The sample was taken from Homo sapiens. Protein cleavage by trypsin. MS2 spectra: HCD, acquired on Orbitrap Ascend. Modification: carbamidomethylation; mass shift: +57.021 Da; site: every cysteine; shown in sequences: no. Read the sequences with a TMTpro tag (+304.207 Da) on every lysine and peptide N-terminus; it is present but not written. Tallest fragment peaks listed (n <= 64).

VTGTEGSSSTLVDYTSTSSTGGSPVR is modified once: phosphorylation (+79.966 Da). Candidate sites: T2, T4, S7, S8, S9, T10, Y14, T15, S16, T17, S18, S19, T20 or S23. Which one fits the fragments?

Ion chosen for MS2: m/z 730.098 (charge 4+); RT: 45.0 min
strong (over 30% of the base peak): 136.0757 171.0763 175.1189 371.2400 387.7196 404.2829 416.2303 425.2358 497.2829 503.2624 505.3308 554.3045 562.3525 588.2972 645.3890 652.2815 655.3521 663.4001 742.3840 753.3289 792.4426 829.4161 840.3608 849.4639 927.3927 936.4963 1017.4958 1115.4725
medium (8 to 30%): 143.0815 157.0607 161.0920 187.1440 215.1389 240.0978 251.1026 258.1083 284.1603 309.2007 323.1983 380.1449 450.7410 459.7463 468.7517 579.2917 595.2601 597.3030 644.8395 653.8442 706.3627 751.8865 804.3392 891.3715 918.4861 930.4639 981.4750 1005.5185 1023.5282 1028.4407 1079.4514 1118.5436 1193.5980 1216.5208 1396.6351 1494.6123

The modification is placed on S23, which gives VTGTEGSSSTLVDYTSTSSTGGS[+79.9663]PVR. Ion(s) y5 at 595.2601 and y6 at 652.2815: match for S23, no match for T20. Modification at S23 explains y5 at 595.2601, y6 at 652.2815 and y7 at 753.3289; modification at S19 does not. The assignment to S23 agrees with y6 at 652.2815, y7 at 753.3289 and y8 at 840.3608, while the assignment to S18 does not.

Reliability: 99%
Annotation: 175.1189 y1, 371.2400 y3, 595.2601 y5, 652.2815 y6, 753.3289 y7, 840.3608 y8, 927.3927 y9, 1028.4407 y10, 1115.4725 y11, 1216.5208 y12, 1494.6123 y14, 404.2829 b1, 505.3308 b2, 562.3525 b3, 663.4001 b4, 792.4426 b5, 849.4639 b6, 936.4963 b7, 1023.5282 b8, 497.2829 y5-98, 554.3045 y6-98, 655.3521 y7-98, 742.3840 y8-98, 829.4161 y9-98, 930.4639 y10-98, 1017.4958 y11-98, 1118.5436 y12-98, 1396.6351 y14-98, 645.3890 b4-18, 918.4861 b7-18, 1005.5185 b8-18, 1193.5980 b10-18, 187.1440 int(TL-28), 215.1389 int(TL), 380.1449 int(DYT), 136.0757 immonium Y